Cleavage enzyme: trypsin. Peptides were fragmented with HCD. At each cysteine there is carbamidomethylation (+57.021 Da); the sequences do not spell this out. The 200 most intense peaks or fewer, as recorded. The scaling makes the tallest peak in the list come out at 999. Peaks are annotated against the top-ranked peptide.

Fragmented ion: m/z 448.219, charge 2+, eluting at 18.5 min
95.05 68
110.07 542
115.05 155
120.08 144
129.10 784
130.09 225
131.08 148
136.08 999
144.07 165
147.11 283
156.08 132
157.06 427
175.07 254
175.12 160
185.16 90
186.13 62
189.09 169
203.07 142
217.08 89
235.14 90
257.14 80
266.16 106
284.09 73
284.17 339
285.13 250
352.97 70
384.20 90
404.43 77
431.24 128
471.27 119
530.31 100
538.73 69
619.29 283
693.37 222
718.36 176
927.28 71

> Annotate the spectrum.
147.11 -> y1; 284.17 -> y2; 431.24 -> y3; 530.31 -> y4; 693.37 -> y5; 203.07 -> b2; 129.10 -> y1-H2O; 130.09 -> y1-NH3; 266.16 -> y2-H2O; 175.07 -> a2; 257.14 -> internal FH-CO; 285.13 -> internal FH; 384.20 -> internal VFH; 110.07 -> imm H; 120.08 -> imm F; 136.08 -> imm Y

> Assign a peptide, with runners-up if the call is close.
SDYVFHK, 99%

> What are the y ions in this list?
y1, y2, y3, y4 and y5.